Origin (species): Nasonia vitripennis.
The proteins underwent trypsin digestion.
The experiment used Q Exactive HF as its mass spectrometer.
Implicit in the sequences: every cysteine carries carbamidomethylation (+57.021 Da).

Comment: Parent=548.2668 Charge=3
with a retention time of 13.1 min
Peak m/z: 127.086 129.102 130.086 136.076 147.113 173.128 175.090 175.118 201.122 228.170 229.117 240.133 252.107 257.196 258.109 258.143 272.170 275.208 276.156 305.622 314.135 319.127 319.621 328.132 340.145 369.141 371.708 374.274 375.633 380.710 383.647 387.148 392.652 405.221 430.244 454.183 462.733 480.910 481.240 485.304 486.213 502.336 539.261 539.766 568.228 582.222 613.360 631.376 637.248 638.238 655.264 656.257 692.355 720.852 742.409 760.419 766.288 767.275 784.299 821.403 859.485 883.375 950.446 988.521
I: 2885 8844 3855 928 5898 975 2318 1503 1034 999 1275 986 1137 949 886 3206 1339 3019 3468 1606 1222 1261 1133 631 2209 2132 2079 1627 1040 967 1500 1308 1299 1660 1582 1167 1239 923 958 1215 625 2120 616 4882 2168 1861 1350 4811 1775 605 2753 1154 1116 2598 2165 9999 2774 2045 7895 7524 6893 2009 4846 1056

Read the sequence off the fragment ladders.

The precursor at m/z 548.2668, charge 3+, has a neutral mass of 1641.779 Da.

Starting from water plus a proton (19.018), the y series reads from the C-terminus:
y1 147.113: +128.095 = K
y2 275.208: +128.095 = K
y3 374.274: +99.066 = V
y4 502.336: +128.062 = Q
y5 631.376: +129.040 = E
y6 760.419: +129.043 = E
y7 859.485: +99.066 = V
y8 988.521: +129.036 = E
Step from the final y ion to the whole peptide (MH+): 654.26 = a gap that this step does not resolve

b fragments, read from the N-terminus, starting with one proton (1.007):
b? 340.145: +339.138 = a gap that this step does not resolve
b? 454.183: +114.038 = N
b? 568.228: +114.045 = N
b? 655.264: +87.036 = S
b? 784.299: +129.035 = E
b? 883.375: +99.076 = V

Putting the steps together: (339.138 Da)NNSEVEEQVKK. This is not a full sequence.

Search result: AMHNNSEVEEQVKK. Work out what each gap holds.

339.138 = AMH (calculated 339.137)
The peptide's calculated mass is 1641.778 Da.

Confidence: 0.99
Assignments: 129.102 y1-H2O, 130.086 y1-NH3, 147.113 y1, 175.090 a2, 201.122 internal EV-CO, 228.170 internal VK, 229.117 internal EV, 252.107 internal HN, 257.196 y2-H2O, 258.109 internal EQ, 275.208 y2, 319.127 b6-H2O++, 319.621 b6-NH3++, 328.132 b6++, 340.145 b3, 369.141 internal EEQ-H2O, 371.708 y6-H2O++, 374.274 y3, 380.710 y6++, 383.647 b7-H2O++, 387.148 internal EEQ, 392.652 b7++, 430.244 y7++, 454.183 b4, 485.304 y4-NH3, 502.336 y4, 568.228 b5, 613.360 y5-H2O, 631.376 y5, 637.248 b6-H2O, 638.238 b6-NH3, 655.264 b6, 720.852 y12++, 742.409 y6-H2O, 760.419 y6, 766.288 b7-H2O, 767.275 b7-NH3, 784.299 b7, 859.485 y7, 883.375 b8, 988.521 y8